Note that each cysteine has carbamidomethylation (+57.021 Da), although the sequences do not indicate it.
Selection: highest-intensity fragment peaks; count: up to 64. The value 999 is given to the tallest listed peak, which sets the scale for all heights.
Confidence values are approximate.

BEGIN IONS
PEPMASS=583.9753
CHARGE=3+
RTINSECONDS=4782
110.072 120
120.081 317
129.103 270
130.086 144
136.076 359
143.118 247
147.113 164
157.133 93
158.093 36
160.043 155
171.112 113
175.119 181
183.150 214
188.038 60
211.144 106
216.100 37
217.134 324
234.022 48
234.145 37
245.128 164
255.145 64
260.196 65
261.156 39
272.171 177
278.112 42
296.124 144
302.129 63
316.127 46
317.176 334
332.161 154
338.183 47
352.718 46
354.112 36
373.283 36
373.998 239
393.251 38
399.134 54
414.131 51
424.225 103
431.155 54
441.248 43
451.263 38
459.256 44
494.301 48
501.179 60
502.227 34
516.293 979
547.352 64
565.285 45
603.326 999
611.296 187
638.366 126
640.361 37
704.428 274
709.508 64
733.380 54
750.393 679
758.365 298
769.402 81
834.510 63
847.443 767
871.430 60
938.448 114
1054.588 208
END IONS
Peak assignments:
m/z 120.08: imm F
m/z 704.43: y6
m/z 129.10: y1-H2O
m/z 143.12: a2
m/z 147.11: y1
m/z 130.09: y1-NH3
m/z 171.11: b2
m/z 494.30: y4
m/z 352.72: y6^2
m/z 393.25: y3
Leading candidate: AVWEDVTGSTPLTFVK (90%)
Modifications: none
Molecular formula: C81H124N18O25
Calculated monoisotopic mass: 1748.8985 Da
Precursor error: +3.2 ppm
Intensity explained: 16%
Bond coverage: 5 of 15
Species: Apis mellifera
Measured neutral mass: 1748.904 Da
Residues the ladder does not order: A1-V2, W3-T10, P11-L12, F14-V15

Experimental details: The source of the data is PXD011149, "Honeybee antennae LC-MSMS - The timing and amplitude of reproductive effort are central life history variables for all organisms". Biological source: Apis mellifera. Proteins were cut into peptides with trypsin. The instrument in this experiment was Q Exactive.